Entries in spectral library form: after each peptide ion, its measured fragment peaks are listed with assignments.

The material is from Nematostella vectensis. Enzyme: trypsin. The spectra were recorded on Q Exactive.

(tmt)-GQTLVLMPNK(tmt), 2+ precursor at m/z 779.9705
110.07 2
158.14 4
176.16 12
188.16 8
212.10 2 internal PN
230.17 89 whole tag
248.18 2
259.20 3 a1+
287.19 12 b1+
301.24 7
313.24 3
315.26 2
329.24 9
330.27 3
343.25 3
376.27 30 y1+
386.26 2
387.25 9 a2+
400.27 4
415.25 18 b2+
429.24 2
430.24 7
430.29 10
472.27 3
488.30 7 a3+
489.36 3
490.32 6 y2+
498.29 3 b3-H2O+
513.36 3
515.37 2
516.30 26 b3+
543.37 4
561.28 2
576.39 3
585.35 2
587.37 100 y3+
601.38 11 a4+
611.37 4 b4-H2O+
629.38 46 b4+
647.43 4
657.41 7
697.41 4
700.45 8 a5+
718.41 35 y4+
728.45 64 b5+
757.96 4
813.54 4 a6+
831.49 27 y5+
841.53 66 b6+
862.48 4
900.57 5
901.57 11
930.56 15 y6+
944.58 4 a7+
972.57 38 b7+
1015.61 3
1043.65 6 y7+
1144.69 5 y8+
1183.67 2 b9+
1329.78 3
1383.80 3
1400.82 11
1401.81 30
1540.93 7
Assignment confidence: secure, 99%

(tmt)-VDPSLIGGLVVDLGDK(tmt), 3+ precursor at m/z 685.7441
102.09 8
110.07 7
114.57 4
120.08 6
123.12 31
136.08 3
145.05 10
162.08 3
166.16 5
169.10 3
171.11 6 internal IG
171.15 5 internal VV-CO
175.12 4
176.16 6
184.13 6
199.14 3 internal VV
202.11 71
227.14 4
228.13 17 internal IGG
230.17 29 whole tag
245.15 5
270.18 3 internal GLV
285.18 11
299.21 3
314.17 6 internal VVD
324.22 3
327.20 5 internal GGLV
329.24 3 b1+
376.27 49 y1+
402.21 8
444.26 30 b2+
470.79 7
474.27 3
491.30 16 y2+
527.33 3
530.31 2 y3-H2O+
541.32 4
547.32 3
548.32 77 y3+
557.35 3
567.36 36
586.34 4
610.34 12 b4-H2O+
628.35 9 b4+
650.43 2
661.41 27 y4+
713.44 9 a5+
723.42 19 b5-H2O+
740.43 4
741.43 64 b5+
776.43 39 y5+
826.52 2 a6+
854.52 30 b6+
875.50 31 y6+
911.54 32 b7+
940.56 3 a8+
967.55 3
968.56 100 b8+
974.57 7 y7+
1053.65 6 a9+
1081.64 22 b9+
1180.71 5 b10+
1369.83 12
1394.79 3
Assignment confidence: secure, 99%

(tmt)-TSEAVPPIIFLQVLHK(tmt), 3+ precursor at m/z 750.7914
101.07 4 imm(Q)
110.07 8 imm(H)
116.07 2
120.08 16 imm(F)
175.12 4
176.16 3
183.15 2 internal PI-CO
195.11 2 internal PP
200.14 2 internal QV-CO
211.14 2 internal PI
213.12 2
228.13 2 internal QV
230.17 24 whole tag
233.16 6 internal IF-CO
242.15 4 internal LQ
261.16 7 internal IF
280.20 9
301.24 2
308.19 27 internal PPI
315.26 2
329.24 3
331.22 2 b1+
341.22 2 internal LQV
343.25 3
356.20 2
376.27 35 y1+
389.22 4 internal FLQ
393.28 5
401.28 4
421.28 22 internal PPII
456.34 2
489.36 2
512.33 2
513.33 54 y2+
540.35 2
547.29 7 b3+
568.35 6 internal PPIIF
571.36 2
590.33 2 a4+
618.33 30 b4+
626.42 32 y3+
681.43 2 internal PPIIFL
689.40 7 a5+
699.38 3 b5-H2O+
716.39 2
717.39 100 b5+
725.48 16 y4+
809.49 3
814.45 22 b6+
835.53 2
836.52 8 y5-NH3+
853.54 9 y5+
911.50 9 b7+
966.62 7 y6+
996.59 2 a8+
1024.58 21 b8+
1101.61 3
1113.69 8 y7+
1137.67 7 b9+
1173.66 2
1226.77 2 y8+
1284.73 5 b10+
1343.77 4
1533.96 4 y11+
Assignment confidence: secure, 99%

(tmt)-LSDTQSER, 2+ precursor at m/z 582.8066
101.07 7 imm(Q)
102.05 13 imm(E)
110.07 11
112.09 17 imm(R-NH3)
115.09 6
116.07 8
157.11 4 y1-H2O+
158.09 21 y1-NH3+
171.08 4
175.12 89 y1+
176.16 10
188.16 6
189.09 4 internal DT-CO
213.09 4
217.08 6 internal DT
226.15 5
230.17 70 whole tag
244.16 14
248.18 18
269.12 7
287.13 5 y2-NH3+
304.16 4 y2+
314.68 8
315.26 14 a1+
327.20 4
343.25 20 b1+
374.17 10 y3-NH3+
391.19 5 y3+
430.28 9 b2+
434.26 4
445.77 4
459.77 8
473.33 5
545.31 59 b3+
550.80 10
558.81 5
560.79 8
561.64 7
567.80 6
572.81 18
620.30 71 y5+
628.35 5 b4-H2O+
646.36 18 b4+
663.38 5
669.85 4
674.35 4
678.35 5
678.85 32
720.37 5
735.32 4 y6+
746.42 6 a5+
756.41 4 b5-H2O+
762.89 5
774.42 19 b5+
822.35 23 y7+
833.45 4 a6+
843.44 7 b6-H2O+
861.45 11 b6+
935.44 13
962.49 5
989.45 17
990.48 10
1006.48 28
1007.47 100
Assignment confidence: secure, 99%